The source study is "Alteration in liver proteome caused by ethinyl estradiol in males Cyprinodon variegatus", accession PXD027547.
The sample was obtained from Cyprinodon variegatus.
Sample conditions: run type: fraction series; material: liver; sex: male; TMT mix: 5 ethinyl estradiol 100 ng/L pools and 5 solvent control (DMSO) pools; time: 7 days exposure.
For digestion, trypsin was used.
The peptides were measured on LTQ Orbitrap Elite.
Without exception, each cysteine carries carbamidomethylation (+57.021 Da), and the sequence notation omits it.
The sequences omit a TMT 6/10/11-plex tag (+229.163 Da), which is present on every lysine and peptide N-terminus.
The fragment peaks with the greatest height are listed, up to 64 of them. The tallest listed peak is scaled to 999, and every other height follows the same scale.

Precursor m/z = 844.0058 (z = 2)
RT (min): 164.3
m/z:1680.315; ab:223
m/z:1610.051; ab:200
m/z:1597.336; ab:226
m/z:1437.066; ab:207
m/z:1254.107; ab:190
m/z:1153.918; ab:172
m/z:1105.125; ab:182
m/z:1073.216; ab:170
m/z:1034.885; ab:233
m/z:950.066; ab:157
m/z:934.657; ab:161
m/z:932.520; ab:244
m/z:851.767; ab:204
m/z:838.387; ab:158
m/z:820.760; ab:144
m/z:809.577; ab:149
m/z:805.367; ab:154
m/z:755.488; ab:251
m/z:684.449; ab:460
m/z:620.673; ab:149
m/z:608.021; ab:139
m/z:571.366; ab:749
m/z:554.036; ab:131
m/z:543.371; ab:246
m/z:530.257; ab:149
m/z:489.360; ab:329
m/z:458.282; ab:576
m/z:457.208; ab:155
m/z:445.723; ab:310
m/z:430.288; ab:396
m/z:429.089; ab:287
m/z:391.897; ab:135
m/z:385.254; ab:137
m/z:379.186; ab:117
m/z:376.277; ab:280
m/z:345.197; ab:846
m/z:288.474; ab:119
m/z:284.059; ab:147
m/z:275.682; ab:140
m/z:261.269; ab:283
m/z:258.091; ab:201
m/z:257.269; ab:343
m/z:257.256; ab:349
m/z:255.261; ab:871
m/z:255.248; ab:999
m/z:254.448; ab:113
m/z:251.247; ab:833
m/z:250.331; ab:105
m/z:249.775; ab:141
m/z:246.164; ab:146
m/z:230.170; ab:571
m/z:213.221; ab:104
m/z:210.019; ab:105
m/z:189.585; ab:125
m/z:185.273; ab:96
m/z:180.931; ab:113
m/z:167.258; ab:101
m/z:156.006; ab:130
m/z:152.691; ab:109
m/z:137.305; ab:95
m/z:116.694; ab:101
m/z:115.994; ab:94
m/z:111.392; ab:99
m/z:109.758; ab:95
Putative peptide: DLIIAPCWLK
Match probability: 99%
Other possibilities: none found
Molecular formula: C74[13C]8H133N15[15N]2O18S
Theoretical neutral mass: 1685.9944 Da
Error: +1.6 ppm
Share of listed intensity explained: 31%
Bond coverage: 7 of 9
Protein match: Large ribosomal subunit protein mL51 (A0A3Q2C6N0)
Protein's organism: Cyprinodon variegatus
Measured neutral mass: 1685.997 Da
Annotation: tag ion (230.17), b1 (345.20), y1 (376.28), a2 (430.29), b2 (458.28), y2 (489.36), a3 (543.37), b3 (571.37), b4 (684.45), b5 (755.49), y5 (932.52)